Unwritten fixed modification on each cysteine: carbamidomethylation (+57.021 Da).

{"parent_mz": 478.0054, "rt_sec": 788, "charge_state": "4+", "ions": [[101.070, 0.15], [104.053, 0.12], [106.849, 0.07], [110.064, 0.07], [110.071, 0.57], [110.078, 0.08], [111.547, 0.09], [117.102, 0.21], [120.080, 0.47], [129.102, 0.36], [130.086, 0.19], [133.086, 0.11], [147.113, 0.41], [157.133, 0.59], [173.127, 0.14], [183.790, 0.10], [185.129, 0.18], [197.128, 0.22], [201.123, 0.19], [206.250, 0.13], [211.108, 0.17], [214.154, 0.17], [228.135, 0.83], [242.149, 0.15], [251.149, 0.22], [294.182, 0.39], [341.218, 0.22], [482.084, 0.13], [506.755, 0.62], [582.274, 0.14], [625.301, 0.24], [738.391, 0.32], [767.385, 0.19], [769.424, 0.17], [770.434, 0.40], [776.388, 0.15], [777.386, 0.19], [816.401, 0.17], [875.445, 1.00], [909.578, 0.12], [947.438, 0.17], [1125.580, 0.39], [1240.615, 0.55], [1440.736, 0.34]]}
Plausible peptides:
1) VQIQTVDIHHLAEMFK (near certain, 99%)
Chemical formula: C86H137N23O24S
Theoretical neutral mass: 1907.9928 Da
Precursor error: -0.1 ppm
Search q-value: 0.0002
Neutral mass: 1907.992 Da
Order not fixed by the main ion series: V1-Q2, T5-V6, A12-M14
Annotated peaks: y1 = 147.113; y2 = 294.182; y5 = 625.301; y6 = 738.391; y7 = 875.445; y8(2+) = 506.755; y9 = 1125.580; y10 = 1240.615; y12 = 1440.736; b2 = 228.135; b3 = 341.218; y1-H2O = 129.102; y1-NH3 = 130.086; y13-NH3(2+) = 776.388; b2-NH3 = 211.108; internal-LA-CO = 157.133; internal-TV-CO = 173.127; internal-LA = 185.129; internal-TV = 201.123; internal-QI-CO = 214.154; internal-QI = 242.149; internal-IH = 251.149; immonium Q = 101.070; immonium M = 104.053; immonium H = 110.071; immonium F = 120.080

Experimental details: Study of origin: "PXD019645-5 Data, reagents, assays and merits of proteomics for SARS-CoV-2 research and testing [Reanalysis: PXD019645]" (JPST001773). The digesting enzyme was trypsin. Instrument: Orbitrap Fusion Lumos.